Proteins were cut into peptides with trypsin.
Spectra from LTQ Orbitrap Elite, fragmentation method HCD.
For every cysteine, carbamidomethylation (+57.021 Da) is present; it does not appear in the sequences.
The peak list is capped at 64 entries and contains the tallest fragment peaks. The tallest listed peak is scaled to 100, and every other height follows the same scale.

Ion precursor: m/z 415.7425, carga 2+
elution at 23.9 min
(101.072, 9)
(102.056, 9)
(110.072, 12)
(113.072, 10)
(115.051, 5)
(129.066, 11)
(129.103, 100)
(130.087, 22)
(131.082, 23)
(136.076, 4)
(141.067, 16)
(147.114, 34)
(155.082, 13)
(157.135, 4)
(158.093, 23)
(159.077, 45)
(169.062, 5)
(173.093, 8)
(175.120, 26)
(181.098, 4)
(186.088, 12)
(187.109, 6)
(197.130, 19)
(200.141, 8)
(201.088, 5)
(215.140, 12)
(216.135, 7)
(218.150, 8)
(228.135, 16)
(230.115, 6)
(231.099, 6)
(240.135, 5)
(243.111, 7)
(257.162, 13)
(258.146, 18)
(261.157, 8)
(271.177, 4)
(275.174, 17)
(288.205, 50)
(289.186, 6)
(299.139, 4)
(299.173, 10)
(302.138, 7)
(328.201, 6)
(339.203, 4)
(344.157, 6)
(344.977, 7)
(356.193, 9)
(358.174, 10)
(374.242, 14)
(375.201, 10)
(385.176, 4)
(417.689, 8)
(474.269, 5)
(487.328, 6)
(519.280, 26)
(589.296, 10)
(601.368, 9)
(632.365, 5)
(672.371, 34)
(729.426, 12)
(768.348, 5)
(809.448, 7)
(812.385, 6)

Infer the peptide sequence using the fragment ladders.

The neutral mass calculated from the precursor m/z 415.7425 and charge 2+ is 829.470 Da.

The y series is read from the C-terminus and starts from water plus a proton (19.018):
y1 147.114: +128.096 = K
y2 275.174: +128.060 = Q
y3 374.242: +99.068 = V
y4 487.328: +113.086 = L/I
y5 601.368: +114.040 = N
y? 729.426: +128.058 = a gap consistent with Q, or A + G
Remainder from the last y ion to MH+: 101.05 = T

b ions: N-terminus first, starting mass one proton (1.007):
b2 159.077: +158.070 = a gap consistent with A + S, or G + T
b3 230.115: +71.038 = A
b4 344.157: +114.042 = N

From b 159.077, y 729.426 and the neutral mass: 57.02 = G

We match the spectrum to TGANIVQK, calculated mass 829.466 Da. Telling L from I takes more than these masses.

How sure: 99%
Peak annotations: Q immonium = 101.072; y1-H2O = 129.103; y1-NH3 = 130.087; a2 = 131.082; b2-H2O = 141.067; y1 = 147.114; b2 = 159.077; b3 = 230.115; internal-GAN = 243.111; y2-H2O = 257.162; y2-NH3 = 258.146; y2 = 275.174; internal-ANI = 299.173; b4 = 344.157; internal-GANI = 356.193; y3 = 374.242; y4 = 487.328; y5 = 601.368; y7 = 729.426